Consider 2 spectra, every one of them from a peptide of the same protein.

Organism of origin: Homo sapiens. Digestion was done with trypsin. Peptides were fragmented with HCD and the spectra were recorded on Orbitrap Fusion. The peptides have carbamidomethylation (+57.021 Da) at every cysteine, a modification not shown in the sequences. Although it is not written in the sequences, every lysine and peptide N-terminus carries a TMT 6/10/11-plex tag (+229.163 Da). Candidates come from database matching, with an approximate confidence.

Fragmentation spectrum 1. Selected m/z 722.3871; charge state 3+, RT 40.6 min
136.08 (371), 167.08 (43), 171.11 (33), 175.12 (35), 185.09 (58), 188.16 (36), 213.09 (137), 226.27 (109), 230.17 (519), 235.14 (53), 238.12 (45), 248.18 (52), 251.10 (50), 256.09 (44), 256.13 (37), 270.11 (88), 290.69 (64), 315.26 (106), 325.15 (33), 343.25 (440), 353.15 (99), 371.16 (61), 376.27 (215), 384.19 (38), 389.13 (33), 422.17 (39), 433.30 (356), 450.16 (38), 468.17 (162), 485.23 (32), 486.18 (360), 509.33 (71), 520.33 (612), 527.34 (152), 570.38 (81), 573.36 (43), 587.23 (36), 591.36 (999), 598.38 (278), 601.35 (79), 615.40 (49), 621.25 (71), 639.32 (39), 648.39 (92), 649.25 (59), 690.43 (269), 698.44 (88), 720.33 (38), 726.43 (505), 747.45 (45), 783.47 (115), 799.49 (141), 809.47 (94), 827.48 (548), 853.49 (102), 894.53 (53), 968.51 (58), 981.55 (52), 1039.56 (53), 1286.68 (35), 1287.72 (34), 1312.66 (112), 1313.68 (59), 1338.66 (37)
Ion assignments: 591.36 y4, 520.33 y3, 827.48 b6, 230.17 tag ion, 726.43 b5, 343.25 b1, 136.08 Y immonium, 486.18 int. PN[+0.9840]GTD, 433.30 y2, 598.38 b4, 690.43 y5, 376.27 y1, 527.34 b3, 799.49 a6, 213.09 int. PN[+0.9840], 1312.66 b11, 315.26 a1, 853.49 y6, 809.47 b6-H2O, 270.11 int. PN[+0.9840]G, 698.44 a5, 570.38 a4, 509.33 b3-H2O, 185.09 int. PS, 1039.56 b8, 238.12 int. PSA-H2O, 167.08 int. PS-H2O, 573.36 y4-H2O, 384.19 int. PSAQ, 1338.66 y11, 256.13 int. PSA, 171.11 int. VA, 389.13 int. N[+0.9840]GTD, 485.23 int. PSAQT
Ranking: {"LPSAQTPN[+0.9840]GTDYVASGK": 0.98}

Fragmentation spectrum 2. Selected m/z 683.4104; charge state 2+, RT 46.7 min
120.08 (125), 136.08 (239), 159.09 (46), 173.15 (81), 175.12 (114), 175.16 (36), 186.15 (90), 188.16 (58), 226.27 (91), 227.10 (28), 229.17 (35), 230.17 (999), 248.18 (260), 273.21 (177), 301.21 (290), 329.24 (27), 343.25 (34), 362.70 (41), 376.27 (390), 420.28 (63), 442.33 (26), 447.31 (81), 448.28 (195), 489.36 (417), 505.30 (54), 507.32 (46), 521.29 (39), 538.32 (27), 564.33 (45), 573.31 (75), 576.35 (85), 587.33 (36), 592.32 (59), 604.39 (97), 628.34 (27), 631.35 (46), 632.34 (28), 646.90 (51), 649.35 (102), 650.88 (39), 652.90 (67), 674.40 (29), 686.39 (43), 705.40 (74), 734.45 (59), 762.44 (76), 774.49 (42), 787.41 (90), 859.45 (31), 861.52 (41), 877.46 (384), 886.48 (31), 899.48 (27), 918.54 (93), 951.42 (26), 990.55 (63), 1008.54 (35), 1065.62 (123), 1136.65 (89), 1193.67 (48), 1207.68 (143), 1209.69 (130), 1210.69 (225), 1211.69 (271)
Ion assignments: 230.17 tag ion, 489.36 y2, 376.27 y1, 877.46 b7, 301.21 b1, 448.28 b2, 273.21 a1, 120.08 F immonium, 1065.62 y8, 649.35 b5, 604.39 y3, 918.54 y7, 762.44 b6, 420.28 a2, 990.55 b8, 592.32 b4, 505.30 b3, 631.35 b5-H2O, 564.33 a4, 774.49 y5, 861.52 y6, 859.45 b7-H2O, 674.40 precursor-H2O++
Ranking: {"AFGSGIDIK": 0.99}

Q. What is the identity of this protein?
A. Protein PRRC2C (PRRC2C, Q9Y520).